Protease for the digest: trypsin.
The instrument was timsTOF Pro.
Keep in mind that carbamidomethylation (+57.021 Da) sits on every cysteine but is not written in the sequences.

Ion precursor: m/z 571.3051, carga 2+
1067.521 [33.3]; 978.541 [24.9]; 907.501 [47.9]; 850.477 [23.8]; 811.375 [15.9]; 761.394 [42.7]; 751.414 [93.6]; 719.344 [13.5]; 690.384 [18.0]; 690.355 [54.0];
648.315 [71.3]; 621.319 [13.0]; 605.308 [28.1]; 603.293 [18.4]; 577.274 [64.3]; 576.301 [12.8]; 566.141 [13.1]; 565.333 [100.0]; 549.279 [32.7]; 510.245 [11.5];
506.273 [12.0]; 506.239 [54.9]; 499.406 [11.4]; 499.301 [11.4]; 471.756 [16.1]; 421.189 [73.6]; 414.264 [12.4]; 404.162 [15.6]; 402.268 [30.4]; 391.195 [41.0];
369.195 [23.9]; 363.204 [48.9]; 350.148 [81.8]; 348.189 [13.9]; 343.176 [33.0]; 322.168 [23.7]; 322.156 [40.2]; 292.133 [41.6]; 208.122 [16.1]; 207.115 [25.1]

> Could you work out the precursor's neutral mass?
With 1.00728 as the proton mass, (m/z − 1.00728) × 2 = 1140.596 Da.

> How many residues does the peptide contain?
Its length is 10 residues.

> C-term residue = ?
K (lysine).

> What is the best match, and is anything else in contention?
1. YAGVWYAIAK 0.99

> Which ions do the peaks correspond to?
402.268 y4; 565.333 y5; 751.414 y6; 850.477 y7; 907.501 y8; 978.541 y9; 292.133 b3; 391.195 b4; 577.274 b5; 811.375 b7; 207.115 a2; 363.204 a4; 549.279 a5; 343.176 int. GVW; 348.189 int. YAI; 421.189 int. WYA; 506.239 int. GVWY